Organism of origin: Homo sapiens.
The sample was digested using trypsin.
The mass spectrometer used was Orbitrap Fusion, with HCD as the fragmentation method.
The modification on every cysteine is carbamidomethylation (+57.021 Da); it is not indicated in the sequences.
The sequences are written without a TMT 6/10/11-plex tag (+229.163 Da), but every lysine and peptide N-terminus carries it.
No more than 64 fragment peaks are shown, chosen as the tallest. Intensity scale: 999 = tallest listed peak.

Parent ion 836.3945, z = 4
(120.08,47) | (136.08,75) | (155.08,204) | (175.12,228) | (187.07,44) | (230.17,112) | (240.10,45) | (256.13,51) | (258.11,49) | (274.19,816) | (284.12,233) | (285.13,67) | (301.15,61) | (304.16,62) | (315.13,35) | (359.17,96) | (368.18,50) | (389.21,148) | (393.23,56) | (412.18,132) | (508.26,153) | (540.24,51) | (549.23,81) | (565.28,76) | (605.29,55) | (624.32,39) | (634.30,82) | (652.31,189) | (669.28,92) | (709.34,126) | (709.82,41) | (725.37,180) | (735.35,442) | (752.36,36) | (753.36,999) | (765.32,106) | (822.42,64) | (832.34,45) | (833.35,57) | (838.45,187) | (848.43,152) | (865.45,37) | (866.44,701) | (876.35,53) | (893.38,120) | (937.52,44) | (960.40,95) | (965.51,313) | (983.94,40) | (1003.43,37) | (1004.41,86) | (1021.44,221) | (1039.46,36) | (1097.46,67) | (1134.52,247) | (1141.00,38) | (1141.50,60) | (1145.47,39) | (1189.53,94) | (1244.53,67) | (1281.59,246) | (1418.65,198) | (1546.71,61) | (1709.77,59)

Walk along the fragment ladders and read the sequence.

With a charge of 4+, the precursor at m/z 836.3945 amounts to 3341.549 Da as a neutral molecule.

y ladder, starting at 19.018 for water plus a proton, read from the C-terminus:
y1 175.12: +156.10 = R
y2 274.19: +99.07 = V
y3 389.21: +115.02 = D
y5 605.29: +216.08 = a gap (could be D + T, or E + S, in either order)
y6 765.32: +160.03 = C(+57.02)
y7 893.38: +128.06 = Q
y8 1021.44: +128.06 = Q
y9 1134.52: +113.08 = L/I
y10 1281.59: +147.07 = F
y11 1418.65: +137.06 = H
y12 1546.71: +128.06 = Q
y13 1709.77: +163.06 = Y
From the end of the y ladder to the whole peptide (MH+): 1632.79 = unidentified residues

b series, N-terminal end first, starting from the mass of a proton (1.007):
b1 393.23: +392.22 = Y with the terminal +229.16
b2 508.26: +115.03 = D
b3 565.28: +57.02 = G
b4 652.31: +87.03 = S
b5 753.36: +101.05 = T
b6 866.44: +113.08 = L/I
b7 965.51: +99.07 = V

Given the precursor mass, the b ion at 965.51 and the y ion at 1709.77 break bonds that are 668.28 apart: unidentified residues

What the steps support is YDGSTLV<gap 668.28>YQHFLQQC<gap 216.08>DVR; they leave the rest open. L is written for L/I.

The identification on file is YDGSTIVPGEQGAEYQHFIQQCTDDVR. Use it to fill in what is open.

The gap of 668.28 is PGEQGAE, calculated 668.277.
The gap of 216.08 is TD, calculated 216.075.
The whole peptide comes to 3341.546 Da, against 3341.549 measured.

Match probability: 99%
Fragment annotation:
| m/z | ion |
|---|---|
| 120.08 | imm. F |
| 136.08 | imm. Y |
| 155.08 | int. PG |
| 175.12 | y1 |
| 187.07 | int. GE |
| 230.17 | cleaved tag |
| 240.10 | int. EQ-H2O |
| 258.11 | int. EQ |
| 274.19 | y2 |
| 284.12 | int. PGE |
| 315.13 | int. GEQ |
| 389.21 | y3 |
| 393.23 | b1 |
| 412.18 | int. PGEQ |
| 508.26 | b2 |
| 540.24 | int. PGEQGA |
| 565.28 | b3 |
| 605.29 | y5 |
| 624.32 | a4 |
| 634.30 | b4-H2O |
| 652.31 | b4 |
| 709.82 | y11 2+ |
| 725.37 | a5 |
| 735.35 | b5-H2O |
| 753.36 | b5 |
| 765.32 | y6 |
| 838.45 | a6 |
| 848.43 | b6-H2O |
| 866.44 | b6 |
| 876.35 | y7-NH3 |
| 893.38 | y7 |
| 937.52 | a7 |
| 965.51 | b7 |
| 983.94 | y16 2+ |
| 1003.43 | y8-H2O |
| 1004.41 | y8-NH3 |
| 1021.44 | y8 |
| 1039.46 | y17-NH3 2+ |
| 1134.52 | y9 |
| 1141.00 | y19 2+ |
| 1141.50 | y19 2+ isotope |
| 1189.53 | y20 2+ |
| 1281.59 | y10 |
| 1418.65 | y11 |
| 1546.71 | y12 |
| 1709.77 | y13 |